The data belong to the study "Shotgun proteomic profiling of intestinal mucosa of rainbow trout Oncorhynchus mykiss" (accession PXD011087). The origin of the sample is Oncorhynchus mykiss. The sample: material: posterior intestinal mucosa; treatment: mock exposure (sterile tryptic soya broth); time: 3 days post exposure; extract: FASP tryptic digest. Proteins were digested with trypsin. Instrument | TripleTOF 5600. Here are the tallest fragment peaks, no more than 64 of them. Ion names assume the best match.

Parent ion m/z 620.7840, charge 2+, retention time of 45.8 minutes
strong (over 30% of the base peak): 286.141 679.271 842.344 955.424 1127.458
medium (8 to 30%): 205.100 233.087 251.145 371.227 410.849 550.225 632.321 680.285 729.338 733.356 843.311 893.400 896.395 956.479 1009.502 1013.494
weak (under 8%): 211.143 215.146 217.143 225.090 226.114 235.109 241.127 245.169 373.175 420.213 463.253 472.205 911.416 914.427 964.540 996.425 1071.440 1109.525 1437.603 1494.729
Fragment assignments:
| m/z | ion |
|---|---|
| 550.225 | y4 |
| 679.271 | y5 +E |
| 842.344 | y6 +Y |
| 955.424 | y7 +L |
| 1127.458 | y9 +GD |
| 286.141 | b3 +IGD |
Call: IGDLYEDEMR
Estimated confidence: good
PTMs: none
Chemical formula: C52H81N13O20S
Monoisotopic mass: 1239.5442 Da
Share of listed intensity explained: 49%
Bond coverage: 5 of 9
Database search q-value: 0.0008
Stretches of unproven order: G2-D3, D7-R10